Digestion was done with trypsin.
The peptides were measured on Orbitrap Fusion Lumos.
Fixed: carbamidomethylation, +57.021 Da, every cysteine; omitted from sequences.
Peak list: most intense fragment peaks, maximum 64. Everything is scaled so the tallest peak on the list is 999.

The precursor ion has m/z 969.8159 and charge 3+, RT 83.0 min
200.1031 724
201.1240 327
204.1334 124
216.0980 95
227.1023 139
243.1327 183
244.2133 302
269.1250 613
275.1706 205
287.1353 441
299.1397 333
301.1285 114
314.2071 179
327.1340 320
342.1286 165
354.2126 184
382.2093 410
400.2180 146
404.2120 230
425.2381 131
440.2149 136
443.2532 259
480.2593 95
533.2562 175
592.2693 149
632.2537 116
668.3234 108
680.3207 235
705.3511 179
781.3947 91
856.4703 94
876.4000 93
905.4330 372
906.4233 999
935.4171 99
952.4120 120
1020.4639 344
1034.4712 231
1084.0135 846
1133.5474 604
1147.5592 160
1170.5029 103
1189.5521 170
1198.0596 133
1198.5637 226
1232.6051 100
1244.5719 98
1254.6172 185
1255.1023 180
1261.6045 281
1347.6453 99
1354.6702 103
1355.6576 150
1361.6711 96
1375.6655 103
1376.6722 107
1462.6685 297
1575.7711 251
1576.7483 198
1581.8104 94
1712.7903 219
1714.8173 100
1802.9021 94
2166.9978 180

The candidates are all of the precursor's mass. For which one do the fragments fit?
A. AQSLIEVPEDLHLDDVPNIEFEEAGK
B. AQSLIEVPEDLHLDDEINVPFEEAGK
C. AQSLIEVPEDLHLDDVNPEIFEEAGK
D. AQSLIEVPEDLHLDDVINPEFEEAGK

AQSLIEVPEDLHLDDVINPEFEEAGK, labeled D. Matched b and y ions: 19 for A, 19 for B, 19 for C and 21 for D.

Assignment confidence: almost certain
Fragment annotation:
- 200.1031: b2
- 201.1240: int SL
- 204.1334: y2
- 216.0980: int QS
- 227.1023: int PE
- 243.1327: int IE
- 269.1250: b3-H2O
- 275.1706: y3
- 287.1353: b3
- 314.2071: int SLI
- 342.1286: int PED
- 382.2093: b4-H2O
- 400.2180: b4
- 404.2120: y4
- 443.2532: int SLIE
- 533.2562: y5
- 592.2693: int PEDLH
- 632.2537: int PEFEE
- 680.3207: y6
- 705.3511: int PEDLHL
- 906.4233: y8
- 1020.4639: y9
- 1084.0135: y19^2+
- 1133.5474: y10
- 1189.5521: y21-NH3^2+
- 1198.0596: y21^2+
- 1198.5637: y21^2+ isotope
- 1232.6051: y11
- 1254.6172: y22^2+
- 1347.6453: y12
- 1354.6702: y24^2+
- 1462.6685: y13
- 1575.7711: y14
- 1712.7903: y15
- 2166.9978: y19